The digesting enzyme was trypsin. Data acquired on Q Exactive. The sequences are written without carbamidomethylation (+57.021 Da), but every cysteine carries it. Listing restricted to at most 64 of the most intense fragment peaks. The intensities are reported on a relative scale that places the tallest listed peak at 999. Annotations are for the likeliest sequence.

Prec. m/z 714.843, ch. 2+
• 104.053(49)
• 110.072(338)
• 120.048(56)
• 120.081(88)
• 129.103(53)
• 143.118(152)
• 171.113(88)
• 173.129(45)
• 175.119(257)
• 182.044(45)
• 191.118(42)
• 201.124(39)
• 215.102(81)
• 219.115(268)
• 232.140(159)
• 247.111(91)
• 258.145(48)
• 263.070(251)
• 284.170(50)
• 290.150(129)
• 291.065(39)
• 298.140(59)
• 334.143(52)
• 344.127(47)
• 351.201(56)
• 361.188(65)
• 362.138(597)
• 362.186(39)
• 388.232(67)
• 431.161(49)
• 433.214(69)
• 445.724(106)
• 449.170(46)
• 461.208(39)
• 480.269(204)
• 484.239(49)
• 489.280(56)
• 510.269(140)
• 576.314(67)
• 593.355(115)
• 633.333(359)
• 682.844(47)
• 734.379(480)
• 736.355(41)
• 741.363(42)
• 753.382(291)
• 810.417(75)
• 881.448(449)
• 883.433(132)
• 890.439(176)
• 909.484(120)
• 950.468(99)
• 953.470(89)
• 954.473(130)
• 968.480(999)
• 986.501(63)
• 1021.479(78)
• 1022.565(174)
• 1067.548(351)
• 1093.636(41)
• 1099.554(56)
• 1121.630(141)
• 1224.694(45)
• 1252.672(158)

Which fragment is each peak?
175.119 is y1 +R, 232.140 is y2 +G, 388.232 is y4 +GV, 489.280 is y5 +T, 576.314 is y6 +S, 633.333 is y7 +G, 734.379 is y8 +T, 881.448 is y9 +F, 968.480 is y10 +S, 1067.548 is y11 +V, 215.102 is b2 +VD, 362.138 is b3 +M(ox), 461.208 is b4 +V, 950.468 is y10-H2O, 298.140 is b3-CH4SO, 344.127 is b3-H2O, 484.239 is b5-CH4SO, 334.143 is a3, 433.214 is a4, 682.844 is precursor-CH4SO^2, 219.115 is M(ox)V-CO internal, 247.111 is M(ox)V internal, 258.145 is TGV internal, 263.070 is DM(ox) internal, 449.170 is DM(ox)VS internal, 104.053 is M immonium, 120.081 is F immonium

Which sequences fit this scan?
1. VDM(ox)VSFTGSTGVGR (99%)
Another precursor seems to contribute: AVEAARPDVLVMHCLPAHR/3 at m/z 714.71, with 171.113 is b2, 480.269 is y4, 593.355 is y5, 753.382 is y6, 810.417 is b8, 890.439 is y7, 909.484 is b9, 1021.479 is y8, 1022.565 is b10, 1121.630 is b11, 1252.672 is b12